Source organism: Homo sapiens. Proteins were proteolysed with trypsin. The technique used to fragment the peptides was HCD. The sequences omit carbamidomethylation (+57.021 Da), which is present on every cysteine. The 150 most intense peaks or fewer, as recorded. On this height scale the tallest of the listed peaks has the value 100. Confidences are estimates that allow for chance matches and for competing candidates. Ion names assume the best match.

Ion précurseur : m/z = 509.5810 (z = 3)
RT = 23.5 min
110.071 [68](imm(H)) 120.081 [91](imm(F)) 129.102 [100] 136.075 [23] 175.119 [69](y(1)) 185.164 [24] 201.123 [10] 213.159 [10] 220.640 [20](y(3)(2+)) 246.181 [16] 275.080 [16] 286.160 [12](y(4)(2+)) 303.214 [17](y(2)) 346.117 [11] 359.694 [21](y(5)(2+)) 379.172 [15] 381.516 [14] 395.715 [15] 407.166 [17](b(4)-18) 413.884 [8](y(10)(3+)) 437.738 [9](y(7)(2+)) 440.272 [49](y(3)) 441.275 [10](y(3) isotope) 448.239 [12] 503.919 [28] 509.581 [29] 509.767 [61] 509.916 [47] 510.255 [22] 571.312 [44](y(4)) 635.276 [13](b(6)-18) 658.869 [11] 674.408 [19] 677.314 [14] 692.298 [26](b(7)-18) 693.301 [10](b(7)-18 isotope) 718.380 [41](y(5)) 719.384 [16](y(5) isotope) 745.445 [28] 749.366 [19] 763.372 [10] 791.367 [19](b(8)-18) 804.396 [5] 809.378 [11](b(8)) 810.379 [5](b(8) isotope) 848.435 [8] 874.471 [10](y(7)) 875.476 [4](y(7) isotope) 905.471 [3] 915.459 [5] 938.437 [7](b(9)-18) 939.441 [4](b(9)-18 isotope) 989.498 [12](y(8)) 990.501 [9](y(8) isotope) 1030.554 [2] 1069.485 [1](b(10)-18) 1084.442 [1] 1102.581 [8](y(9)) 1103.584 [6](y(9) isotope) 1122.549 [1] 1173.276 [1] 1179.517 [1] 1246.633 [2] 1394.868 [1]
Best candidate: ETGHLDGVFMHKR, probability 99%
PTMs: none
Molecular formula: C66H103N21O19S
Mass error: -16.2 ppm
Bond coverage: 9 of 12
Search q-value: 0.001
Precursor neutral mass: 1525.721 Da
Termini: one end was not made by the enzyme
Order not fixed by the main ion series: E1-G3, G7-V8